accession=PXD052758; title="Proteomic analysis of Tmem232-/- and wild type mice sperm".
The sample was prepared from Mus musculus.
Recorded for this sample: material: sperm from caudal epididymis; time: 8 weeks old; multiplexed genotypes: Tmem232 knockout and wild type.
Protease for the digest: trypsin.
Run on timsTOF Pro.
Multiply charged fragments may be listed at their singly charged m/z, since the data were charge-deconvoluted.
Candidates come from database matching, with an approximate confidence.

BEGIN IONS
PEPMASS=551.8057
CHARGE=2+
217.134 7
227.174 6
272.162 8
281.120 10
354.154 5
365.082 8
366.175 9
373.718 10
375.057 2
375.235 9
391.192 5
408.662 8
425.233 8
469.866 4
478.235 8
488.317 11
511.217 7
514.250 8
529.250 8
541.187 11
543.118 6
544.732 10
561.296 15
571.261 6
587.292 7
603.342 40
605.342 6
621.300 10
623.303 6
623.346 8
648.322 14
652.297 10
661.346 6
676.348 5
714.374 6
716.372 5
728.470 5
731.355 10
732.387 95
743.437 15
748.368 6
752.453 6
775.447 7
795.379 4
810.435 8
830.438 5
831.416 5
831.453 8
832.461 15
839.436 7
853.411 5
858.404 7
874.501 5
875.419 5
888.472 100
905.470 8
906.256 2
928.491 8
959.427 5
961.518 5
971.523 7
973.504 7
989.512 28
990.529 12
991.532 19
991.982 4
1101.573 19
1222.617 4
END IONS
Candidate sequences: {"ITGVEDIISR": "very strong, 99%"}
Chemical formula: C47H83N13O17; Taxon: Mus musculus; Measured neutral mass: 1101.597 Da; Order not shown by the fragments: I8-S9
Peak assignments: 375.235 = y3+ | 488.317 = y4+ | 603.342 = y5+ | 732.387 = y6+ | 831.453 = y7+ | 888.472 = y8+ | 989.512 = y9+ | 272.162 = b3+ | 928.491 = b9+ | 714.374 = y6-H2O+ | 971.523 = y9-H2O+ | 227.174 = int II